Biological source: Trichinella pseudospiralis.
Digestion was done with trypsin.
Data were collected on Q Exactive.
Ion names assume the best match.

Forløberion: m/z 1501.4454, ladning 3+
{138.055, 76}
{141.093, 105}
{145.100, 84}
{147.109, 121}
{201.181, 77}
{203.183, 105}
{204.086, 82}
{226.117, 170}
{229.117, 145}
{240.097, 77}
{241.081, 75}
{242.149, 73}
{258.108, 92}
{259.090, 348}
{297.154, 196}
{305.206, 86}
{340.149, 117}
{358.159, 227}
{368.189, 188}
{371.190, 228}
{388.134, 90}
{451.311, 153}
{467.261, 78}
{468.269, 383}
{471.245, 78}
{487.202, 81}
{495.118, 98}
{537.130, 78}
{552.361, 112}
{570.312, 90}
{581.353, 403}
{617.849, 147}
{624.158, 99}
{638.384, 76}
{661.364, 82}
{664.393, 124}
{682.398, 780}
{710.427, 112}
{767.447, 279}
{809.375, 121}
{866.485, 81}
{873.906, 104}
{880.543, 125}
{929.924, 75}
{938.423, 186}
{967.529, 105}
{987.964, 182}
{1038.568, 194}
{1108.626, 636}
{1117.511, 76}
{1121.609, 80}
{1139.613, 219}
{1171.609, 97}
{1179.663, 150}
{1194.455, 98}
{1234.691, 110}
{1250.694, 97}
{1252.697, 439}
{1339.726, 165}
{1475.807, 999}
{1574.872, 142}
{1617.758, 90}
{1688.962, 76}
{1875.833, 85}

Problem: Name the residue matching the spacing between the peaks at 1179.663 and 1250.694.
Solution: Taking the difference yields 71.031, in agreement with alanine (A), residue mass 71.037.

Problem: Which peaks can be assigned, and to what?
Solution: int(PQ) = 226.117, int(EV) = 229.117, int(EQ-H2O) = 240.097, int(EE-H2O) = 241.081, int(QI) = 242.149, int(EQ) = 258.108, int(EE) = 259.090, int(PQA) = 297.154, int(EEV-H2O) = 340.149, int(EEV) = 358.159, int(PQAA) = 368.189, int(IEQ) = 371.190, int(EEE) = 388.134, y1 = 451.311, b1 = 468.269, int(SC[+45.9877]EE) = 495.118, int(C[+45.9877]EEE) = 537.130, y2 = 552.361, b2 = 581.353, b3-H2O = 664.393, b3 = 682.398, y4 = 710.427, y5 = 767.447, b5 = 866.485, b6 = 967.529, b7 = 1038.568, y8 = 1108.626, b8-H2O = 1121.609, b8 = 1139.613, y9 = 1179.663, b9-H2O = 1234.691, y10 = 1250.694, b9 = 1252.697, b10 = 1339.726, y12 = 1475.807, y13 = 1574.872, b12 = 1617.758, b14 = 1875.833

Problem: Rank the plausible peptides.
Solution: [+304.2054]-YLTPSTATLSC[+45.9877]EEEVEEVIEQIIVPQAAPMLGGTTK[+304.2054]
Match confidence: 0.99

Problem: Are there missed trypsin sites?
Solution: Missed cleavages: none.